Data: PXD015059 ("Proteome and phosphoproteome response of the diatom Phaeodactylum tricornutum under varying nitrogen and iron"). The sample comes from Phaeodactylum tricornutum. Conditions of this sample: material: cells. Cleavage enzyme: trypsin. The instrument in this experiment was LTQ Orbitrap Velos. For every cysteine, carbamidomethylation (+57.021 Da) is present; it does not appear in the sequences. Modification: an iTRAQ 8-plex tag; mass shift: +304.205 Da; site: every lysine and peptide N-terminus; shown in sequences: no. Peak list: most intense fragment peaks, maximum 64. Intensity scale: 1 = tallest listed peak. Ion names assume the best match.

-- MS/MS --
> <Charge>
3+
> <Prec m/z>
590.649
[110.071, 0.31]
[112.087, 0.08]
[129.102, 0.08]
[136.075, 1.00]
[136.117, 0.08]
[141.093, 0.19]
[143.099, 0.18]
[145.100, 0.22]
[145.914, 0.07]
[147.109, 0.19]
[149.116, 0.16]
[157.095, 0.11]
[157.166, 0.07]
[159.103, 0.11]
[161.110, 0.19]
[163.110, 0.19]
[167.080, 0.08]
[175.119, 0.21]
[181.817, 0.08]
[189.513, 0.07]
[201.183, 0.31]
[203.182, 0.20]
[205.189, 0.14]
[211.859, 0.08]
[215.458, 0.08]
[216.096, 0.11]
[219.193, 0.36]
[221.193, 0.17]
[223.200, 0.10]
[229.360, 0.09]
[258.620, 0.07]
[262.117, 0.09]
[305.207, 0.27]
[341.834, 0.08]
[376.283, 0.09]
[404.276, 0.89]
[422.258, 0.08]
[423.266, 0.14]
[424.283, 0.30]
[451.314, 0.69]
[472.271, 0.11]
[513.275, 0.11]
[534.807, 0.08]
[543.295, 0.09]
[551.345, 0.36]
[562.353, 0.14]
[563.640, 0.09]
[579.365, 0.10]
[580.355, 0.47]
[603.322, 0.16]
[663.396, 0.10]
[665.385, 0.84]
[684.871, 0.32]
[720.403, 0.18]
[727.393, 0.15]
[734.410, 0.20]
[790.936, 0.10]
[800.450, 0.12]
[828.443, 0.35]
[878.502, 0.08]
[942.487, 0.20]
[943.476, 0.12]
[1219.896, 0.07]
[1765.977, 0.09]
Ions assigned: {"451.31": "y1 +K", "580.36": "y2 +E", "727.39": "y3 +M[Oxidation]", "404.28": "b1 +V", "551.35": "b2 +F", "665.39": "b3 +N", "828.44": "b4 +Y", "942.49": "b5 +N", "376.28": "a1", "800.45": "a4", "216.10": "internal NT", "262.12": "internal FN", "136.08": "imm. Y", "305.21": "intact tag"}
Leading candidate: VFNYNTM[Oxidation]EK
How sure: 99%
Mods: oxidation on M7 | Formula: C65[13C]14H124N18[15N]2O23S | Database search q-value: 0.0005 | Order not fixed by the main ion series: none